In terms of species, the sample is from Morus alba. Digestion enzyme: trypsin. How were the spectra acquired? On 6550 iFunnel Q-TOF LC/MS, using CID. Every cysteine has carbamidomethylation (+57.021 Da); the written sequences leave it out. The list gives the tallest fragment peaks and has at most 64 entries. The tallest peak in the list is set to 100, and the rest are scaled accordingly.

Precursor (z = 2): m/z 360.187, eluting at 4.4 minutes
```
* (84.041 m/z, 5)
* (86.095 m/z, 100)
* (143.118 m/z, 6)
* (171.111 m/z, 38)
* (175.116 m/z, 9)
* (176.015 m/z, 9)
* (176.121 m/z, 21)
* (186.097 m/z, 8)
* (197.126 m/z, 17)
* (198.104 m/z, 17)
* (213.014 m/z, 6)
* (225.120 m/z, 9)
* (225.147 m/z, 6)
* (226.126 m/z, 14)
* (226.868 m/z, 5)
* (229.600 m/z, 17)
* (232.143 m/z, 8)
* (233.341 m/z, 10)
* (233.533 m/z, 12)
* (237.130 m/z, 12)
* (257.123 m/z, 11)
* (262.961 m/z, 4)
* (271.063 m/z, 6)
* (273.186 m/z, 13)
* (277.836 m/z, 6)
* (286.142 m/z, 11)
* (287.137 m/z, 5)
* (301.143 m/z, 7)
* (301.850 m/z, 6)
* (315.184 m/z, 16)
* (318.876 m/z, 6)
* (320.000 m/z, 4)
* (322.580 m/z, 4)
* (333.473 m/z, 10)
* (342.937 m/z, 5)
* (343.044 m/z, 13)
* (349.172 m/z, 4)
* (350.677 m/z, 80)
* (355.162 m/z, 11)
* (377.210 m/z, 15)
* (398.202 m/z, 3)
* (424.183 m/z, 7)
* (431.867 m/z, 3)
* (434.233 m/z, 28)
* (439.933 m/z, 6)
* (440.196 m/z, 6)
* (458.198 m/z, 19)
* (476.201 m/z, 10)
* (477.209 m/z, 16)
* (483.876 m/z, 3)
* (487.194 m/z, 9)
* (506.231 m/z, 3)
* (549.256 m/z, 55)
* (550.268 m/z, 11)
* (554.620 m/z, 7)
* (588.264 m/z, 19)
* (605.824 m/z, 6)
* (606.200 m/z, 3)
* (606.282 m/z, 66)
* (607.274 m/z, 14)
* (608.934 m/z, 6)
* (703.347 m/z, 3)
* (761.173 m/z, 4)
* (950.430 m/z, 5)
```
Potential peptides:
#1 LGDGTTR, probability 95%
Chemical formula: C28H50N10O12
Share of listed intensity explained: 39%
Bonds covered: 5 of 6
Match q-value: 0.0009
From protein: V-type proton ATPase subunit (L484_006060, W9QL95)
Protein positions: 128-134
Residues the ladder does not order: none
Ions assigned: 86.095 -> immonium L/I, 143.118 -> a2, 171.111 -> b2, 175.116 -> y1, 286.142 -> b3, 377.210 -> y3, 434.233 -> y4, 549.256 -> y5, 588.264 -> y6-H2O, 606.282 -> y6